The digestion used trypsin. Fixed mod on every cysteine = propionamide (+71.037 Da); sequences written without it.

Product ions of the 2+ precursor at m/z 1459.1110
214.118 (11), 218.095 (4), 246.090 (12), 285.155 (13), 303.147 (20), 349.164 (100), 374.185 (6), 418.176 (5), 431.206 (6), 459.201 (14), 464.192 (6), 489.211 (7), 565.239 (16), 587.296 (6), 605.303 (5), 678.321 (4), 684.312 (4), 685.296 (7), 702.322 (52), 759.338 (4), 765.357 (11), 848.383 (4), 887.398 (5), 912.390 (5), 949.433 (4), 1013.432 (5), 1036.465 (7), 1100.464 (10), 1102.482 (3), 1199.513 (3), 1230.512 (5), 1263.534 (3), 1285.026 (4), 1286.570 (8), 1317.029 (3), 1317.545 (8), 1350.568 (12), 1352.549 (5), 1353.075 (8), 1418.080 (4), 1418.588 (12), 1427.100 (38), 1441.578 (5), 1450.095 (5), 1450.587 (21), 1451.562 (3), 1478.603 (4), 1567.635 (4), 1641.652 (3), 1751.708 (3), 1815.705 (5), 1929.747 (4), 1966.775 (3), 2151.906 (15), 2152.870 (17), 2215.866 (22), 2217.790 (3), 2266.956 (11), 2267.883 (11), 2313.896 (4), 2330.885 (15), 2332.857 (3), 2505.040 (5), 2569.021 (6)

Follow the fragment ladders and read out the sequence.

The 2+ precursor at m/z 1459.1110 corresponds to a neutral mass of 2916.207 Da.

For the y series, read from the C-terminus and start from water plus a proton (19.018):
y2 349.164: +330.146 = perhaps C(+71.04) + R (order unknown)
y3 464.192: +115.028 = D
y4 565.239: +101.047 = T
y5 678.321: +113.082 = L/I
y6 765.357: +87.036 = S
y7 912.390: +147.033 = M(+15.99)
y8 1013.432: +101.042 = T
y9 1100.464: +87.032 = S
y10 1263.534: +163.070 = Y
y11 1350.568: +87.034 = S
How far from the last y ion to MH+? 1566.65 = a stretch of undetermined residues

Starting from a proton (1.007), the b series reads from the N-terminus:
b2 214.118: +213.111 = perhaps G + R, or N + V (order unknown)
b3 285.155: +71.037 = A
b4 459.201: +174.046 = C(+71.04)
b5 587.296: +128.095 = K
b6 702.322: +115.026 = a mass that would fit D
b7 759.338: +57.016 = G
b8 887.398: +128.060 = Q
b10 1102.482: +215.084 = perhaps N + T, or Q + S (order unknown)
b? 1567.635: +465.153 = a stretch of undetermined residues
b? 2569.021: +1001.386 = a stretch of undetermined residues
Last b ion to MH+ minus water: 330.18 = a stretch of undetermined residues

So far the sequence reads [213.111 Da]ACK[115.026 Da]GQ[215.084 Da][465.153 Da]SYSTM[+15.9949]SLTD[330.146 Da], with masses in place of the unread parts. L is written for L/I.

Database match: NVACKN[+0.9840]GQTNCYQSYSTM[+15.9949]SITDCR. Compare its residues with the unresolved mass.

213.111: NV, 213.111 by calculation
115.026: N[+0.9840], 115.027 by calculation
215.084: TN, 215.091 by calculation
465.153: C[+71.0371]YQ, 465.168 by calculation
330.146: C[+71.0371]R, 330.147 by calculation
Peptide mass: 2916.215 Da (calculated).

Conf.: 99%
Fragment annotation: 214.118 is b2 | 218.095 is int AC-CO | 246.090 is int AC | 285.155 is b3 | 303.147 is int CK | 349.164 is y2 | 374.185 is int ACK | 418.176 is int CKN[+0.9840] | 431.206 is a4 | 459.201 is b4 | 464.192 is y3 | 489.211 is int ACKN[+0.9840] | 565.239 is y4 | 587.296 is b5 | 678.321 is y5 | 684.312 is b6-H2O | 685.296 is b6-NH3 | 702.322 is b6 | 759.338 is b7 | 765.357 is y6 | 848.383 is y7-CH4SO | 887.398 is b8 | 912.390 is y7 | 949.433 is y8-CH4SO | 1013.432 is y8 | 1036.465 is y9-CH4SO | 1100.464 is y9 | 1102.482 is b10 | 1263.534 is y10 | 1285.026 is b22++ | 1317.029 is y21++ | 1350.568 is y11 | 1352.549 is y22++ | 1427.100 is p-CH4SO++ | 1450.095 is p-H2O++ | 1450.587 is p-NH3++ | 1478.603 is y12 | 1567.635 is b13 | 1641.652 is y13 | 1815.705 is y14 | 1929.747 is y15 | 2151.906 is y18-CH4SO | 2152.870 is b18 | 2215.866 is y18 | 2313.896 is y19-NH3 | 2330.885 is y19 | 2505.040 is b22-CH4SO | 2569.021 is b22